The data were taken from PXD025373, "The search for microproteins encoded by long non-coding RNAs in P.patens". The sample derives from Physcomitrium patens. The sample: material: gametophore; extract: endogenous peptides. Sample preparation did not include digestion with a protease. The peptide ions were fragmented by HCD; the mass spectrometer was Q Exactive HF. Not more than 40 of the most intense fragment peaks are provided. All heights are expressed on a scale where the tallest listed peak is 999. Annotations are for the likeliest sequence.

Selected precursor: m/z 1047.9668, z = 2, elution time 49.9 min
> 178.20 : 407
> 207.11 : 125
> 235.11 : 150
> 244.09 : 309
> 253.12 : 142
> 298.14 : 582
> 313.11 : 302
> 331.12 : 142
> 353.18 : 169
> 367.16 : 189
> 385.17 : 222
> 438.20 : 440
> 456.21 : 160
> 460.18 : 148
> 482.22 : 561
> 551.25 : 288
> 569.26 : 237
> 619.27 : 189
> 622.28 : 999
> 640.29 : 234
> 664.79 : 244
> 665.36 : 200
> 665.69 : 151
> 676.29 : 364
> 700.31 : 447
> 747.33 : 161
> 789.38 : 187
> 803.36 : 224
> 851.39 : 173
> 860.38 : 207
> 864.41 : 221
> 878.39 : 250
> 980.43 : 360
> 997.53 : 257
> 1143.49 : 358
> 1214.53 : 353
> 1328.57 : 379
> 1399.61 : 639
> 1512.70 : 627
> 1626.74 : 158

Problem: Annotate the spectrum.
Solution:
1399.61,b12
1512.70,b13
700.31,b12++
1328.57,b11
980.43,b8
1143.49,b9
1214.53,b10
313.11,NES-H2O internal
878.39,b15++
664.79,b11++
860.38,y15-H2O++
851.39,b7
1626.74,b14
235.11,y2-H2O
331.12,NES internal
253.12,y2

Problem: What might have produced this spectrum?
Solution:
1) VEEINHEEYANALNESFS (very high)

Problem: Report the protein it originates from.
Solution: Plastocyanin (LOC112274486, A9RT82), residues 122 to 139.